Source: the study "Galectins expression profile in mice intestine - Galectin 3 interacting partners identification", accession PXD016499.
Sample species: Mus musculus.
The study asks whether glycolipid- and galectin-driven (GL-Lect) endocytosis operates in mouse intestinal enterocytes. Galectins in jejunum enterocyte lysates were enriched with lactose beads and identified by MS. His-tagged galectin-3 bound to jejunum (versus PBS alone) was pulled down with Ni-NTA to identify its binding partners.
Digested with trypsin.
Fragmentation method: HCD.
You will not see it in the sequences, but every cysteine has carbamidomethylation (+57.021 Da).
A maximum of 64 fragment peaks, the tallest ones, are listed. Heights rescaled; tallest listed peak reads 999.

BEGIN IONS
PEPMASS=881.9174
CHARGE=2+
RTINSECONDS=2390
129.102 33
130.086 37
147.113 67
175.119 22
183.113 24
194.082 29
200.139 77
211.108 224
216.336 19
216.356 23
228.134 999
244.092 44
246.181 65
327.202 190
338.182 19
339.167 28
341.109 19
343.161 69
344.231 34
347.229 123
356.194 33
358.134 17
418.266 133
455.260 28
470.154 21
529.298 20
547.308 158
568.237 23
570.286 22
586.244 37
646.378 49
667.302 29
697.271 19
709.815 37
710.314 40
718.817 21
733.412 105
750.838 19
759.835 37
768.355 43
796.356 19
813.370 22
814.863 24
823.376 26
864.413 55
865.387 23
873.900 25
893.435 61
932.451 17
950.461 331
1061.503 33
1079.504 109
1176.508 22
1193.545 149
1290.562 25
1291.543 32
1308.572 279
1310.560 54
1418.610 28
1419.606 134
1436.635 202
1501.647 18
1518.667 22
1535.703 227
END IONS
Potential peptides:
* VQVQDNEGCSVEATVK (prob. 99%)
Formula: C71H119N21O29S
Calculated monoisotopic mass: 1761.8203 Da
Error: -0.0 ppm
Intensity explained: 88%
Bond coverage: 14 of 15
Source protein: Filamin-A (Flna, Q8BTM8)
Position in protein: 709-724
Observed mass: 1761.820 Da
Residues the ladder does not order: V1-Q2
Assignments:
129.10	y1-H2O
130.09	y1-NH3
147.11	y1
200.14	a2
211.11	b2-NH3
228.13	b2
244.09	internal QD
246.18	y2
327.20	b3
343.16	internal VQD
347.23	y3
356.19	internal QVQ
358.13	internal QDN
418.27	y4
455.26	b4
529.30	y5-H2O
547.31	y5
570.29	b5
646.38	y6
667.30	b6-NH3
709.82	y13-H2O²⁺
710.31	y13-H2O²⁺ 13C
718.82	y13²⁺
733.41	y7
759.84	y14-NH3²⁺
768.36	y14²⁺
813.37	b7
823.38	y15-H2O²⁺
893.44	y8
932.45	y9-H2O
950.46	y9
1061.50	y10-H2O
1079.50	y10
1193.55	y11
1290.56	y12-H2O
1291.54	y12-NH3
1308.57	y12
1418.61	y13-H2O
1419.61	y13-NH3
1436.64	y13
1518.67	y14-NH3
1535.70	y14